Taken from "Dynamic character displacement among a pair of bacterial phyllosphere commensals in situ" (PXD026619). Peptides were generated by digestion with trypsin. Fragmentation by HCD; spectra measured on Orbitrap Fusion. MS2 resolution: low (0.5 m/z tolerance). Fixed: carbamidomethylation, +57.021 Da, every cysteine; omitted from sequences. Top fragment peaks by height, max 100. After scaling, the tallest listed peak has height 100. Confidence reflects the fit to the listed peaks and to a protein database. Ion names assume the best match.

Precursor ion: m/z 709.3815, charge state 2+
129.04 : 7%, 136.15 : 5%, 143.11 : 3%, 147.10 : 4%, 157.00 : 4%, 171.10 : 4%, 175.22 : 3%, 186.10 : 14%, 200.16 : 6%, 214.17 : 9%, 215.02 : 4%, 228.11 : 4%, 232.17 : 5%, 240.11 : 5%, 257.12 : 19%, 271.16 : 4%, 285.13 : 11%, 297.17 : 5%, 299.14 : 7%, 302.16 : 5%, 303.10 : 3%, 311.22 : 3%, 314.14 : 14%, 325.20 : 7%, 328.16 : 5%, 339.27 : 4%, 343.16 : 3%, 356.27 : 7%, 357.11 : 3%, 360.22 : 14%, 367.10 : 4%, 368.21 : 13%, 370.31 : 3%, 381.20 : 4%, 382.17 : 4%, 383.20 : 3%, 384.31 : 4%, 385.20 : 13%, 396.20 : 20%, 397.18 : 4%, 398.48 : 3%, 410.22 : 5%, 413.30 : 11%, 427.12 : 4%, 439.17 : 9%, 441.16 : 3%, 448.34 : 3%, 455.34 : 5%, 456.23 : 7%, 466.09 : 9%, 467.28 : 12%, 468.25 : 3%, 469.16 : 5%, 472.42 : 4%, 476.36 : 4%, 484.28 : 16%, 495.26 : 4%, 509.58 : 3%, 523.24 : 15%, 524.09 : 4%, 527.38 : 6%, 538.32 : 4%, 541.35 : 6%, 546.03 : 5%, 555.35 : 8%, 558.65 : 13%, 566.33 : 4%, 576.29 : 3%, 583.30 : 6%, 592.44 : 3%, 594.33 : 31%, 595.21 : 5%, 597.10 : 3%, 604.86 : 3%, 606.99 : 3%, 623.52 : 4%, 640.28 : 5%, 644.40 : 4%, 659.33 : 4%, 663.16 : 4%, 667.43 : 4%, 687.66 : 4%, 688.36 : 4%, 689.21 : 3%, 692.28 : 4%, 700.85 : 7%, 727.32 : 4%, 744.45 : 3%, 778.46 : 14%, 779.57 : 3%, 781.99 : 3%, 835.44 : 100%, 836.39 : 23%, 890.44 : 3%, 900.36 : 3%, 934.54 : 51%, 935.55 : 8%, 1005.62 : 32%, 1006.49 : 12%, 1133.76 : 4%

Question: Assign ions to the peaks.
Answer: y1 +R (175.22) | y2 +G (232.17) | y4 +GA (360.22) | y5 +Y (523.24) | y6 +A (594.33) | y8 +AL (778.46) | y9 +G (835.44) | y10 +V (934.54) | y11 +A (1005.62) | b3 +VGG (214.17) | b4 +A (285.13) | b5 +Q (413.30) | b6 +A (484.28) | b7 +V (583.30) | b8 +G (640.28) | y4-17 (343.16) | y6-18 (576.29) | b5-17 (396.20) | b6-17 (467.28) | b7-17 (566.33) | a2 (129.04) | a3 (186.10) | a4 (257.12) | a5 (385.20) | a6 (456.23) | a7 (555.35) | immonium Y (136.15) | b5-17 iso1 (397.18) | b6-17 iso1 (468.25) | y5 iso1 (524.09) | y6 iso1 (595.21) | y8 iso1 (779.57) | y9 iso1 (836.39) | y10 iso1 (935.55) | y11 iso1 (1006.49)

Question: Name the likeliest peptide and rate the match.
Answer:
1. VGGAQAVGALAYGAGR, 99%